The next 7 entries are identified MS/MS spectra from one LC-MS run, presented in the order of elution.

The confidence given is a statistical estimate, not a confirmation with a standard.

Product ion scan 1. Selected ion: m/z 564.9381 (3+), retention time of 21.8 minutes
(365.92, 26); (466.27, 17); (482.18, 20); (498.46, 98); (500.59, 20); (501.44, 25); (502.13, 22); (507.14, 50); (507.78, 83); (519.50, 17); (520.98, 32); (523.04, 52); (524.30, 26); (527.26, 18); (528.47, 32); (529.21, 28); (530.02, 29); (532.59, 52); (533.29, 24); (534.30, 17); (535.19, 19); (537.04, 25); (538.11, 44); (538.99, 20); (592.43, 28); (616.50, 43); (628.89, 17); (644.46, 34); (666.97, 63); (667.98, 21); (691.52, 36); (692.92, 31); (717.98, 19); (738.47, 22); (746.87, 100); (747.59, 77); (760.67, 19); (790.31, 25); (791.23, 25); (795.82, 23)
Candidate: LSC[+57.0215]TGKLQNPAESC[+57.0215]K (0.98)
Assigned peaks:
746.87: y13^2
498.46: y13^3
666.97: y12^2
523.04: y4
616.50: y11^2
691.52: y6
790.31: y14^2

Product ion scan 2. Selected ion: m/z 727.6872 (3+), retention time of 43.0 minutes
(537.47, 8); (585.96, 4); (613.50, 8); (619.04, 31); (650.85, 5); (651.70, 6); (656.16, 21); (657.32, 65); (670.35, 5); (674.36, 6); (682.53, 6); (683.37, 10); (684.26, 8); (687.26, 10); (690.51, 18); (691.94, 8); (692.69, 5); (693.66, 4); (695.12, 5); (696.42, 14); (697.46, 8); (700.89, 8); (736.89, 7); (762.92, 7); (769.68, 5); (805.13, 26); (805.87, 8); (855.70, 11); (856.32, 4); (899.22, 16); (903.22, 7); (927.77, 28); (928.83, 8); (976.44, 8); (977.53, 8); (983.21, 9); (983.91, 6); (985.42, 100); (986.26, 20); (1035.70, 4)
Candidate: LVDGSTHC[+57.0215]SGRIEVFYGQR (0.99)
Assigned peaks:
985.42: y17^2
657.32: y17^3
619.04: y16^3
927.77: y16^2
805.13: y13^2
656.16: y11^2
899.22: y15^2
855.70: y14^2
670.35: y5
585.96: b11^2

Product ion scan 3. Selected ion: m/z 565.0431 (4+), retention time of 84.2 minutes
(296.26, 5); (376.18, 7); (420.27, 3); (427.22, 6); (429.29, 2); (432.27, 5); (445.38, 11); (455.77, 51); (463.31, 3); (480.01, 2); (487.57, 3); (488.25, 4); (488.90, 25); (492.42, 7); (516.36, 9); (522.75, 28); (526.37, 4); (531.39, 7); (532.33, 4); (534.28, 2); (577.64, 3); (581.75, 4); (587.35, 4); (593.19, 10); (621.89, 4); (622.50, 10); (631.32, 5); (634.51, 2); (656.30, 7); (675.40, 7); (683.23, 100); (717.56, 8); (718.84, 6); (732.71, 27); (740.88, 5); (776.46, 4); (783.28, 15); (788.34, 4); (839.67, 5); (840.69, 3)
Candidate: EYTSVITVPNGGHWGKWGIR (0.90)
Assigned peaks:
683.23: y12^2
455.77: y12^3
732.71: y13^2
488.90: y13^3
783.28: y14^2
593.19: y16^3
675.40: b6-H2O
376.18: b3-H2O
531.39: y4
839.67: y15^2
776.46: b7-H2O
634.51: y11^2

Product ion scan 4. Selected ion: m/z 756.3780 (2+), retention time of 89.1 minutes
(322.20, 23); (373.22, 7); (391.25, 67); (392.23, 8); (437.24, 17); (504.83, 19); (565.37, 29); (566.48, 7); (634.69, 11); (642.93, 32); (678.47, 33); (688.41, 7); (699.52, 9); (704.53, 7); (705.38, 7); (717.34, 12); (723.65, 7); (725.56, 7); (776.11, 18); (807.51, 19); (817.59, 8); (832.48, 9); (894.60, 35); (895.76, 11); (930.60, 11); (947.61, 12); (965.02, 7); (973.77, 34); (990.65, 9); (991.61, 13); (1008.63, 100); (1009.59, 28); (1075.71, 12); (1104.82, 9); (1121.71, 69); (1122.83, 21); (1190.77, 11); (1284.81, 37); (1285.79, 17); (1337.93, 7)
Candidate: NLYINSELQDFR (0.99)
Assigned peaks:
1008.63: y8
1121.71: y9
391.25: b3
1284.81: y10
894.60: y7
678.47: y5
642.93: y10^2
565.37: y4
1009.59: y8 iso1
322.20: y2
1122.83: y9 iso1
807.51: y6
504.83: y8^2
437.24: y3
1285.79: y10 iso1
991.61: y8-NH3
947.61: b8
1075.71: b9
895.76: y7 iso1
930.60: b8-NH3
1190.77: b10
699.52: y11^2
990.65: y8-H2O
392.23: b3 iso1
817.59: b7-NH3
688.41: b6-NH3
566.48: y4 iso1
373.22: b3-H2O
1337.93: b11

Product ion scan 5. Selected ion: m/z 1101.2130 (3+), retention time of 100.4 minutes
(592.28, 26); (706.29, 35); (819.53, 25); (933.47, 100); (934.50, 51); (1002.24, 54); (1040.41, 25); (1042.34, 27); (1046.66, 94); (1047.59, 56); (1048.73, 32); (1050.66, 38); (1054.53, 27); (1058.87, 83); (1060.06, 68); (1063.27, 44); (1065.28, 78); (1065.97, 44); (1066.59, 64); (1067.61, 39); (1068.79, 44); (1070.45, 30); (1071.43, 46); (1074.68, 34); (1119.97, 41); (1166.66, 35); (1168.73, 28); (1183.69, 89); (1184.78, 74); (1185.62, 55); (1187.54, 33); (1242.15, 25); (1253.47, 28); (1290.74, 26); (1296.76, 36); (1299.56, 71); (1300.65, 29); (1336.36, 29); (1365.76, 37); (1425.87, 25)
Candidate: EQSVEGAVERVDSSGTFVQLHLNLAQTAC[+57.0215]R (0.90)
Assigned peaks:
933.47: y8
1046.66: y9
1183.69: y10
1184.78: y10 iso1
1299.56: b12
1047.59: y9 iso1
1002.24: y18^2
934.50: y8 iso1
1296.76: y11
1166.66: b11-H2O or y10-NH3
706.29: y6
1187.54: y21^2
1300.65: b12 iso1
592.28: y10^2
1242.15: b23^2
819.53: y7

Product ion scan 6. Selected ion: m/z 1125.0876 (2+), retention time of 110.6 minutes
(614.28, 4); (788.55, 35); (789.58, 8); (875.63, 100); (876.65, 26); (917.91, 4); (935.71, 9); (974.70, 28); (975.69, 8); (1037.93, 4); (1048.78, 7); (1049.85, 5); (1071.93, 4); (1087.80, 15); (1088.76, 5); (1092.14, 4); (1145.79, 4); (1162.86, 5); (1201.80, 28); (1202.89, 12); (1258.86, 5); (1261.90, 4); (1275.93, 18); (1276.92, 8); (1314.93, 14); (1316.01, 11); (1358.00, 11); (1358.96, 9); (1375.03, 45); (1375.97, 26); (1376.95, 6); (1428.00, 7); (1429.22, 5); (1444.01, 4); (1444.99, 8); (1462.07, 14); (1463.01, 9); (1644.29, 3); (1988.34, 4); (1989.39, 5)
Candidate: YAVIC[+57.0215]SQLLNLVSPTC[+57.0215]SVPK (0.90)
Assigned peaks:
875.63: y8
1375.03: b12
788.55: y7
1201.80: y11
974.70: y9
876.65: y8 iso1
1375.97: b12 iso1
1275.93: b11
1087.80: y10
1462.07: b13
1314.93: y12
1202.89: y11 iso1
1316.01: y12 iso1
1358.00: b12-NH3
1358.96: b12-NH3 iso1
1463.01: b13 iso1
935.71: b8
789.58: y7 iso1
1276.92: b11 iso1
975.69: y9 iso1
1444.99: b13-NH3
1048.78: b9
1428.00: y13
1258.86: b11-NH3
1049.85: b9 iso1
1088.76: y10 iso1
1162.86: b10
1145.79: b10-NH3
1444.01: b13-H2O
1988.34: b18-H2O

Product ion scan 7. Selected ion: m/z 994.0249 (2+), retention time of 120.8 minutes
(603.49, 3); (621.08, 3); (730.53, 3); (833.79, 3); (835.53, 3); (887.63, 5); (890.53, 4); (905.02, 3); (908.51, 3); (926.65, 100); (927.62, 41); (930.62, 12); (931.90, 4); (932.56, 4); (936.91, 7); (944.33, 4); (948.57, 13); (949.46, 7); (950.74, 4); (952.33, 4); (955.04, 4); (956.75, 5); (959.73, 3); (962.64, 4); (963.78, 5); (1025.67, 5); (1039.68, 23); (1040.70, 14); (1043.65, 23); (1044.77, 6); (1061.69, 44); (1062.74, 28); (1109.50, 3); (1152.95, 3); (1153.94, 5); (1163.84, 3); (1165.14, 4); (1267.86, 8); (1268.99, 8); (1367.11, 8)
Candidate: SSFAEVVDLLPGTTYLFK (0.90)
Assigned peaks:
926.65: y8
1061.69: b10
927.62: y8 iso1
1062.74: b10 iso1
1043.65: b10-H2O
1039.68: y9
1040.70: y9 iso1
948.57: b9
930.62: b9-H2O
1267.86: y11
1268.99: y11 iso1
949.46: b9 iso1
1044.77: b10-H2O iso1
950.74: y17^2
835.53: b8
603.49: b6-H2O

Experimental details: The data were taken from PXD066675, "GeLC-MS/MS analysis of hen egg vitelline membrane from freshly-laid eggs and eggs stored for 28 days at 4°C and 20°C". Sample: Gallus gallus. The study asks how the proteome of the hen egg vitelline membrane changes during 28 days of egg storage at 4 °C and at 20 °C. Membranes from freshly laid eggs and from stored eggs were pooled (six pools of four eggs per condition) and analysed by label-free GeLC-MS/MS in technical triplicate. Experimental condition: strain: Lohmann Tradition laying hens; material: egg vitelline membrane; time: 28 days storage; treatment: storage at 4 °C. Enzyme used for proteolysis: trypsin. Note that the instrument was LTQ Orbitrap Velos. The fragment scans are low resolution (about ±0.5 m/z).